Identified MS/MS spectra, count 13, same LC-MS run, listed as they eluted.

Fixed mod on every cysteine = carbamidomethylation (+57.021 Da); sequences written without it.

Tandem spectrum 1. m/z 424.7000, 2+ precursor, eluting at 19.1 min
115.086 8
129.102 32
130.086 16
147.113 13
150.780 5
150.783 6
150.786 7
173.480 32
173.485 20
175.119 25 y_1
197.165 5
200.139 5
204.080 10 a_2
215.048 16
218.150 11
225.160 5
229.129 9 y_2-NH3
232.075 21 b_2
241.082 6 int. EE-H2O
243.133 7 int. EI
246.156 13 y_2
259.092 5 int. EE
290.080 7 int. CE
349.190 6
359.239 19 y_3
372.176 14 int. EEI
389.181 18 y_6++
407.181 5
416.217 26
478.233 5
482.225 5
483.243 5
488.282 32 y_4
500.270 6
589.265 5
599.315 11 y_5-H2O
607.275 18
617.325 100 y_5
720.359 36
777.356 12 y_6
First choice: ACEEIAR
Reliability: high, 99%
Apparently also in the isolation window: KLEEMAK (2+), giving y_1 147.11, y_2 218.15, y_3 349.19, y_4 478.23, b_4 500.27, y_5 607.28, y_6 720.36

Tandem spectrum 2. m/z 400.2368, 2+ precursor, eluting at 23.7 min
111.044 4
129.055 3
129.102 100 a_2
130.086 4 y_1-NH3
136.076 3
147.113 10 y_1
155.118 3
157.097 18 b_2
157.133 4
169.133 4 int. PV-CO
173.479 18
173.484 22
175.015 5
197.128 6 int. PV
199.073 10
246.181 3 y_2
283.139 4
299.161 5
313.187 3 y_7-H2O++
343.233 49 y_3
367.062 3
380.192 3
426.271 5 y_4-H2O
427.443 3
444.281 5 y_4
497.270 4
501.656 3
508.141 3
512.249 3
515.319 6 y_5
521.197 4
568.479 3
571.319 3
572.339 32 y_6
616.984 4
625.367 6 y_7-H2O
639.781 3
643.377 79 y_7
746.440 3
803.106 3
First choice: GVAGATPVK
Reliability: high, 99%

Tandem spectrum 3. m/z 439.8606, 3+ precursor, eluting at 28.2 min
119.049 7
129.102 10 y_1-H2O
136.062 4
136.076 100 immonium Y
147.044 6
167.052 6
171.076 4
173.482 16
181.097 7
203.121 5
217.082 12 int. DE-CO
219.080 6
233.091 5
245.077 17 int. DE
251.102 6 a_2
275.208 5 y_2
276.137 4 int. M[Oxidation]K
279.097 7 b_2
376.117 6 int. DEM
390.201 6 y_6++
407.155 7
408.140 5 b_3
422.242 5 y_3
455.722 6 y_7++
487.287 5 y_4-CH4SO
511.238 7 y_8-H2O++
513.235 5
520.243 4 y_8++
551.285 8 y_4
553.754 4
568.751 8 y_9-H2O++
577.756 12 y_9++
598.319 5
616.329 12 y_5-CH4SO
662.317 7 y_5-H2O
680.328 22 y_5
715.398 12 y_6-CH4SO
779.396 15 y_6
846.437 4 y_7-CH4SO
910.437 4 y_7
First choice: YDEMVEEM[Oxidation]KK
Reliability: high, 99%

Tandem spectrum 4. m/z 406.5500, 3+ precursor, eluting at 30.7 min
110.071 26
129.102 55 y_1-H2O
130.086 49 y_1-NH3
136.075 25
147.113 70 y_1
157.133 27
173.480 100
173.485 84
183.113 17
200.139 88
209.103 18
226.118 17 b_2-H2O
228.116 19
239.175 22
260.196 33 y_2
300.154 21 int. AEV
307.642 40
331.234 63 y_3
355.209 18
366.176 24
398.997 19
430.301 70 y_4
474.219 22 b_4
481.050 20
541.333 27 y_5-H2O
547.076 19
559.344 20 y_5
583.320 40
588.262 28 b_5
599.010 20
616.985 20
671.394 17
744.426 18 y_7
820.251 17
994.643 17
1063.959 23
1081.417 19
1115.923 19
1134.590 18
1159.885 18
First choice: DKETNAEVAIK
Reliability: high, 99%

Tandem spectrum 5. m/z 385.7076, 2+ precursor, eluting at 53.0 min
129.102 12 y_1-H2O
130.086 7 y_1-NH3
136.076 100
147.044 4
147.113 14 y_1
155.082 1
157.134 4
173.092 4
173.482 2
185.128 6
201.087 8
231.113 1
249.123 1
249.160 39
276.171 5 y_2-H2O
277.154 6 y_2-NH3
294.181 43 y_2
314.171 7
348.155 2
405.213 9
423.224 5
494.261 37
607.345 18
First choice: KSSSSFK
Reliability: fairly high, 90%

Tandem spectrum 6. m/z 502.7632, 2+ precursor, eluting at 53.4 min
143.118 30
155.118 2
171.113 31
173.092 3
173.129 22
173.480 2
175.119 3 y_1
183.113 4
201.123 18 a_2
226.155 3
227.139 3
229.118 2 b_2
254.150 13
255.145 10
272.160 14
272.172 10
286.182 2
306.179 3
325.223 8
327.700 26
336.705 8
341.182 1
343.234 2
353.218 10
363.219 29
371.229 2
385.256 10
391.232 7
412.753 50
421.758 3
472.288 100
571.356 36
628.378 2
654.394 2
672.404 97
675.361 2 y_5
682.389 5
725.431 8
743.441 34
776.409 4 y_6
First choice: DITCQIVR
Reliability: fairly high, 90%

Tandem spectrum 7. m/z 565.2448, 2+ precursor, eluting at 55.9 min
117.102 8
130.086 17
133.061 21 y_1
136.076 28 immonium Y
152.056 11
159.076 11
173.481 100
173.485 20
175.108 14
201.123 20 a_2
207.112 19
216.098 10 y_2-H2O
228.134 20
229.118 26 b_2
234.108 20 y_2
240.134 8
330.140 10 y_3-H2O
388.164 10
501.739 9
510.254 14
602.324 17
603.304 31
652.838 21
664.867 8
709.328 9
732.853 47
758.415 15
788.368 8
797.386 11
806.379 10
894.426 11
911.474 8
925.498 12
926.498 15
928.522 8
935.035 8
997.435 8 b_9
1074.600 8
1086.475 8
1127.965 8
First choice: IDASTYMNTN
Reliability: fairly high, 90%

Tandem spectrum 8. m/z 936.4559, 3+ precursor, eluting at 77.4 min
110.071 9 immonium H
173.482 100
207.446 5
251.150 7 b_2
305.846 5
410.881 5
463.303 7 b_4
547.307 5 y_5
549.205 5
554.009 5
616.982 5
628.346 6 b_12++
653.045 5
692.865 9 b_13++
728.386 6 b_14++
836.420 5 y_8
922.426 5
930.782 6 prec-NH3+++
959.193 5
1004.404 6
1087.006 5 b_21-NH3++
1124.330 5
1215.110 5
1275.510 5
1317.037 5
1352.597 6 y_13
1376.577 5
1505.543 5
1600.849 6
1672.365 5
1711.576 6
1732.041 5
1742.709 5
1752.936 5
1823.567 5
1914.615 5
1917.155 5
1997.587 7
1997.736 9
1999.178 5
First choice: HLVIPHLGASTEEAEDNSAAM[Oxidation]AAETVK
Reliability: fairly high, 90%

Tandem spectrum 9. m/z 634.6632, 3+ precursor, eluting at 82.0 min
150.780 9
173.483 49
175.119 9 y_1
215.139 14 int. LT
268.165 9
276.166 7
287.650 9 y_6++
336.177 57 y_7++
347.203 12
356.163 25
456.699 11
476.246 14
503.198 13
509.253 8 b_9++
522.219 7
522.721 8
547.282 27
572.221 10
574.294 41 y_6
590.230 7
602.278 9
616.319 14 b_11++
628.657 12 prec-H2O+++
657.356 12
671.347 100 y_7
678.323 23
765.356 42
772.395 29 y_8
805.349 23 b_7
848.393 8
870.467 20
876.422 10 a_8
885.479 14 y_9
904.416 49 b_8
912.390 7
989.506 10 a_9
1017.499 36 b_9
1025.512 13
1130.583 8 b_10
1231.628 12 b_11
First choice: EFDRDAAVLLTPPSASGR
Reliability: fairly high, 90%

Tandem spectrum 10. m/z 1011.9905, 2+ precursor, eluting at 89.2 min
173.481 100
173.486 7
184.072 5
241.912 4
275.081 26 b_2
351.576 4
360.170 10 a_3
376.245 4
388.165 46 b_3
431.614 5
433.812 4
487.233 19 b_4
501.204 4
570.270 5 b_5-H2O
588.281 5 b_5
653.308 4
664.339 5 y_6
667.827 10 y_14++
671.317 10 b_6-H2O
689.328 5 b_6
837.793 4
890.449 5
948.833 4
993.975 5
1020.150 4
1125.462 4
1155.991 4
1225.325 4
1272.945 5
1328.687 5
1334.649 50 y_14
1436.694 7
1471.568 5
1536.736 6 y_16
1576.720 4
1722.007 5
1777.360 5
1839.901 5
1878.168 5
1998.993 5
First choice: CNIVTTPGSGFGPAGEGFVR
Reliability: fairly high, 90%

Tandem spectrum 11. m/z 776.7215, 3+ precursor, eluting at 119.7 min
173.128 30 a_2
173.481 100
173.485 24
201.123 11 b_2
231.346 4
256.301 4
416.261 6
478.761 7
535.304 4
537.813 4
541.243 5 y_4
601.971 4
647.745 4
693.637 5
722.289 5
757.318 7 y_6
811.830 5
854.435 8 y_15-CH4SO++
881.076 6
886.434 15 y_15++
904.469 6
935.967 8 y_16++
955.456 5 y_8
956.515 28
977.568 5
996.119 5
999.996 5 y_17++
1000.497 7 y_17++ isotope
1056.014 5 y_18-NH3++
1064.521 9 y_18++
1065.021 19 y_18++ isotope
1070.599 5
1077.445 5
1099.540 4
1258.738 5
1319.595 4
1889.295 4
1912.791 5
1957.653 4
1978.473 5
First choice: TVEQVVM[Oxidation]VDIDKVVTDFCSK
Reliability: fairly high, 90%

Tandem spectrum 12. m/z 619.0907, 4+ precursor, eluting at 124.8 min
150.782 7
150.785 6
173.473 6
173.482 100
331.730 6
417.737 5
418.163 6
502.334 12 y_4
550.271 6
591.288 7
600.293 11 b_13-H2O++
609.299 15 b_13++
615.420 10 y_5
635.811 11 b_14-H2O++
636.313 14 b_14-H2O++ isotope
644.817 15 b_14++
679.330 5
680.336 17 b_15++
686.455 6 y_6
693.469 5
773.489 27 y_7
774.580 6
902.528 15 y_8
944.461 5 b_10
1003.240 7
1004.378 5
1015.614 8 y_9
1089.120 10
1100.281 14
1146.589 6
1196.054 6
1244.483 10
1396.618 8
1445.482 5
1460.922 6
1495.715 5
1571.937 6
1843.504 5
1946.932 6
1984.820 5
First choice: APAPAQHEAAATTAAVIESALTLIR
Reliability: fairly high, 90%

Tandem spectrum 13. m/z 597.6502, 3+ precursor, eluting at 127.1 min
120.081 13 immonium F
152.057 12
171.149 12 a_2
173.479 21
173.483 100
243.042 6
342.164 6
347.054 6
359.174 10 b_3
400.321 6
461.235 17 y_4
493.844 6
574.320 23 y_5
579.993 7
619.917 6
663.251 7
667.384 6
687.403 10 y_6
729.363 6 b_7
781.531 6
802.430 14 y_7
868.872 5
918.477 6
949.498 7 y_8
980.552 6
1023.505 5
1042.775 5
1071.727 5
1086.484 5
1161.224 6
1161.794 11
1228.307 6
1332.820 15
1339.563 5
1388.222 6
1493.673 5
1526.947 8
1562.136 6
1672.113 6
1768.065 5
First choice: VVCIGEALFDLIADQK
Reliability: fairly high, 90%

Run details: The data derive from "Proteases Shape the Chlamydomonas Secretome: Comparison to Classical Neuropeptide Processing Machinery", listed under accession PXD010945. Taxon: Chlamydomonas reinhardtii. Recorded for this sample: material: soluble secretome of mating gametes; extract: SDS-PAGE gel slice, tryptic digest. The digestion used trypsin. Spectra were recorded on Orbitrap Fusion using HCD fragmentation.